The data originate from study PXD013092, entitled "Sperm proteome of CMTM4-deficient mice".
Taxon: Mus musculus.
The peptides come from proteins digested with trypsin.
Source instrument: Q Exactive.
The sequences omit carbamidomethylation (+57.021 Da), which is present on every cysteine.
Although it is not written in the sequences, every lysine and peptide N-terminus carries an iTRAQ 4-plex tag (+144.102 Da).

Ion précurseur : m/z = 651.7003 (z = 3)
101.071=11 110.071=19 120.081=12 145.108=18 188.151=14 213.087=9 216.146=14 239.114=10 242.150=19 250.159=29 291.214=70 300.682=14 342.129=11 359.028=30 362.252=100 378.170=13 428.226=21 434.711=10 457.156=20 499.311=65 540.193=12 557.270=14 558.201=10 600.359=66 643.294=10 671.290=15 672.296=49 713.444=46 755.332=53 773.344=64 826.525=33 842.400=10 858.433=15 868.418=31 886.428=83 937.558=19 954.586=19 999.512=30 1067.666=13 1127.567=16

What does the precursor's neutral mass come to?
First m/z − 1.00728, then × 3: 1952.079 Da.

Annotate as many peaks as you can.
immonium Q 101.07
immonium H 110.07
intact tag 145.11
a1 188.15
PD internal 213.09
b1 216.15
TH internal 239.11
IQ internal 242.15
y3^2 250.16
y1 291.21
y4^2 300.68
PDE internal 342.13
y2 362.25
b3 428.23
PDED internal 457.16
y3 499.31
b4 557.27
PDEDT internal 558.20
y4 600.36
PDEDTL internal 671.29
b5 672.30
y5 713.44
b6-H2O 755.33
b6 773.34
y6 826.53
a7 858.43
b7-H2O 868.42
b7 886.43
y7-NH3 937.56
y7 954.59
b8 999.51
y8 1067.67
b9 1127.57

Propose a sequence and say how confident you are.
1) APDEDTLIQLLTHAK, probability 99%

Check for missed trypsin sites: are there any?
There are none.

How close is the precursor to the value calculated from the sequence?
Calculated m/z 651.7014 implies an error of -1.6 ppm.